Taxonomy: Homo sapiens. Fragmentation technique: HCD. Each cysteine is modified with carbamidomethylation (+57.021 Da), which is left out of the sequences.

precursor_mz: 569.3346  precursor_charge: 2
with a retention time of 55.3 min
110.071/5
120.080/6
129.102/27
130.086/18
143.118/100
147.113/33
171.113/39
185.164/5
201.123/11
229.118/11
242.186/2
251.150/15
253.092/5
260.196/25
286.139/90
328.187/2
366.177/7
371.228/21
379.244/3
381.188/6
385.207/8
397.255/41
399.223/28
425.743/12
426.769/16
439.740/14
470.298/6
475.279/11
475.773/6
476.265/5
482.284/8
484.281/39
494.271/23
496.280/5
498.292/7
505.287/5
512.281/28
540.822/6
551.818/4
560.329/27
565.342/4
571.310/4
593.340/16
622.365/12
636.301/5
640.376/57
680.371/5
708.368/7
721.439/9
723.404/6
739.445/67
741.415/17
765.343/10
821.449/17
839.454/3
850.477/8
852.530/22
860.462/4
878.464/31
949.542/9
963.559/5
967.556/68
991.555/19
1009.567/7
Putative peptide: GIDLVKDHLK
Match probability: 99%
Calculated mass: 1136.6554 Da; Share of listed intensity explained: 89%; Organism: Homo sapiens; Neutral mass: 1136.655 Da
Marked peaks: 143.118 a2, 286.139 b3, 967.556 y8, 739.445 y6, 640.376 y5, 397.255 y3, 484.281 y8++, 171.113 b2, 147.113 y1, 878.464 b8, 399.223 b4, 512.281 y4, 560.329 precursor-H2O++, 129.102 y1-H2O, 260.196 y2, 494.271 y4-H2O, 852.530 y7, 371.228 a4, 991.555 b9, 130.086 y1-NH3, 741.415 b7, 426.769 y7++, 251.150 int HL, 439.740 b8++, 622.365 y5-H2O, 229.118 int ID, 201.123 int ID-CO, 475.279 y8-H2O++, 721.439 y6-H2O, 949.542 y8-H2O, 850.477 a8, 366.177 int DHL, 498.292 b5, 723.404 b7-H2O, 470.298 a5, 475.773 y8-NH3++, 540.822 y9++, 381.188 int KDH, 496.280 b9++, 253.092 int DH, 963.559 a9, 110.071 H immonium, 860.462 b8-H2O, 379.244 y3-H2O, 328.187 int DLV, 242.186 y2-H2O